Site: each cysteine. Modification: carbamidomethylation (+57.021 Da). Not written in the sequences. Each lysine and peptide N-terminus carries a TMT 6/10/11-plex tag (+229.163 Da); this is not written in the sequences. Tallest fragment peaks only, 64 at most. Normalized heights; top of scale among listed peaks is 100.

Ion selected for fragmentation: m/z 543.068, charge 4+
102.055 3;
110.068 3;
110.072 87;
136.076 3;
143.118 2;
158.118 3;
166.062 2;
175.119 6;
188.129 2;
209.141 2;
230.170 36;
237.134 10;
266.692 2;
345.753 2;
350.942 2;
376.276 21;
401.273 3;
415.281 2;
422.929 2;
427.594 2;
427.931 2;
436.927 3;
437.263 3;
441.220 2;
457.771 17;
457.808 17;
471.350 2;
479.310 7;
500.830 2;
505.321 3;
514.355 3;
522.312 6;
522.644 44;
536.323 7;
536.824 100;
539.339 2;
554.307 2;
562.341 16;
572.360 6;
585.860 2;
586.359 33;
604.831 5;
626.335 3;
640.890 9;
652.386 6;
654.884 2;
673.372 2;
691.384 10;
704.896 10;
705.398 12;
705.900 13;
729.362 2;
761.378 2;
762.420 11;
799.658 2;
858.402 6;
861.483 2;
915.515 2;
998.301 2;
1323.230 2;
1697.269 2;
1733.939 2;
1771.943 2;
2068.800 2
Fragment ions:
mz,ion
376.276,y1
505.321,y2
562.341,y3
691.384,y4
762.420,y5
861.483,y6
415.281,b3^2
479.310,b4^2
536.824,b5^2
586.359,b6^2
654.884,b7^2
436.927,b7^3
673.372,y4-H2O
209.141,VH-CO internal
237.134,VH internal
471.350,KL internal
102.055,Imm-E
110.072,Imm-H
230.170,intact tag
437.263,b7^3 iso1
Proposed peptide: EKLQDVHVAEGEK
Chance of being right: 99%
Modified residues: only the fixed ones
Theoretical neutral mass: 2168.2410 Da
Protein match: Myosin light chain kinase, smooth muscle (Mylk, Q6PDN3)

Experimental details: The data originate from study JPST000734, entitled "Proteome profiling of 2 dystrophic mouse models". Derived from Mus musculus. Sample conditions: strain: C57BL/6 background; material: tibialis anterior muscle; health: mixed: healthy and Duchenne muscular dystrophy models; time: 80 weeks of age; multiplexed genotypes: wild type, mdx, mdx52 (3 mice each); fraction: IEF fraction 71. Proteolytic enzyme: trypsin. Precursors were fragmented using HCD; instrument: Q Exactive.